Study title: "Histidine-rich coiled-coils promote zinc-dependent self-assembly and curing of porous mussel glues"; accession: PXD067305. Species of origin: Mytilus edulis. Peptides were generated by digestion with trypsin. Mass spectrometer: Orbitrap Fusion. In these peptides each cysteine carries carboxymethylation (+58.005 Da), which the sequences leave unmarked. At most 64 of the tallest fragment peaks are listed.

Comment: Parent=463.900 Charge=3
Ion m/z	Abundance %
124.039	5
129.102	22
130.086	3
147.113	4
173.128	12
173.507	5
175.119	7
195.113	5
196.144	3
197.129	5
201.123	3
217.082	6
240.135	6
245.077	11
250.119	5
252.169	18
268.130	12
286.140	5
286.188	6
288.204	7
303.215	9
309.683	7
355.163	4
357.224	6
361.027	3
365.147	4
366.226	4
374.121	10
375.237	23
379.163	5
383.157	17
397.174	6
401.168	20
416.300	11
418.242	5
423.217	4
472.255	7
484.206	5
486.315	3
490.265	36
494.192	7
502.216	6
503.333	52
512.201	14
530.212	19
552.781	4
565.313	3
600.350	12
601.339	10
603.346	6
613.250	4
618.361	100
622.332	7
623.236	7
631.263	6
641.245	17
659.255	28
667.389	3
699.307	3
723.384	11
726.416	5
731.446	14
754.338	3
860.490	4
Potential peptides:
1. (fo)-EKDEEIDSIRK (0.90)
Molecular formula: C57H96N16O24
Theoretical neutral mass: 1388.6783 Da
Intensity explained: 71%
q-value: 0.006
From protein: Paramyosin (MEDL_24660, A0A8S3RM96)
Location: 504-514
Observed mass: 1388.678 Da
Ion assignments:
* 147.11 = y1 +K
* 303.22 = y2 +R
* 416.30 = y3 +I
* 503.33 = y4 +S
* 252.17 = y4(2+)
* 618.36 = y5 +D
* 309.68 = y5(2+)
* 731.45 = y6 +I
* 366.23 = y6(2+)
* 860.49 = y7 +E
* 552.78 = y9(2+) +DE
* 286.14 = b2 +(fo)-EK
* 401.17 = b3 +D
* 530.21 = b4 +E
* 659.26 = b5 +E
* 129.10 = y1-18
* 130.09 = y1-17
* 286.19 = y2-17
* 600.35 = y5-18
* 601.34 = y5-17
* 357.22 = y6-18(2+)
* 268.13 = b2-18
* 383.16 = b3-18
* 512.20 = b4-18
* 641.25 = b5-18
* 754.34 = b6-18
* 502.22 = a4
* 631.26 = a5
* 173.13 = int SI-28
* 201.12 = int SI
* 217.08 = int DE-28
* 245.08 = int DE
* 374.12 = int DEE
* 472.26 = int DSIR